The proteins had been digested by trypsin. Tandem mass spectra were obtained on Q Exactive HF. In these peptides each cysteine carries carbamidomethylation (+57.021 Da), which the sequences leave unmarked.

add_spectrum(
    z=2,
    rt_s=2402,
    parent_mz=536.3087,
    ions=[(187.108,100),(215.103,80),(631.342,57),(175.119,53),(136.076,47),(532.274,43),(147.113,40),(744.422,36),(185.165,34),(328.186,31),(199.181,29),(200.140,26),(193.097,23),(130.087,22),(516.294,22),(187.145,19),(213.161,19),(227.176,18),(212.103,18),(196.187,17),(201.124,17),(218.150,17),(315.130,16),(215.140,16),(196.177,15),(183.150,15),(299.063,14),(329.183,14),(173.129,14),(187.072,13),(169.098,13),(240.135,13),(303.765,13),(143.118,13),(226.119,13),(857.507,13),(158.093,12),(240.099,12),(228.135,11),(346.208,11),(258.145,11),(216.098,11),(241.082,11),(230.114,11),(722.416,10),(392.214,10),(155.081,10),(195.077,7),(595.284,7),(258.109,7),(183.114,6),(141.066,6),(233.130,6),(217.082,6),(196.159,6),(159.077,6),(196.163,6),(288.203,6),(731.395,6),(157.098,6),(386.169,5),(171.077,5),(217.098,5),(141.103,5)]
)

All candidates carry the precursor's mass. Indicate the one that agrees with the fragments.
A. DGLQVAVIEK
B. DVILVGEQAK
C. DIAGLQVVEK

Best fit: B
Ion matches (b and y): 1 for A, 9 for B and 1 for C.

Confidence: secure, 99%
Explained peaks: a2 = 187.11; b2 = 215.10; y6 = 631.34; y5 = 532.27; y1 = 147.11; y7 = 744.42; internal VI-CO = 185.17; b3 = 328.19; internal IL-CO = 199.18; y2-H2O = 200.14; y1-NH3 = 130.09; internal VI = 213.16; internal IL = 227.18; y2-NH3 = 201.12; y2 = 218.15; internal GEQ = 315.13; y3-NH3 = 329.18; internal GE = 187.07; y8 = 857.51; internal EQ-H2O = 240.10; y3 = 346.21; internal EQ-CO = 230.11; internal EQ = 258.11; internal GE-CO = 159.08; internal VG = 157.10; internal GEQA = 386.17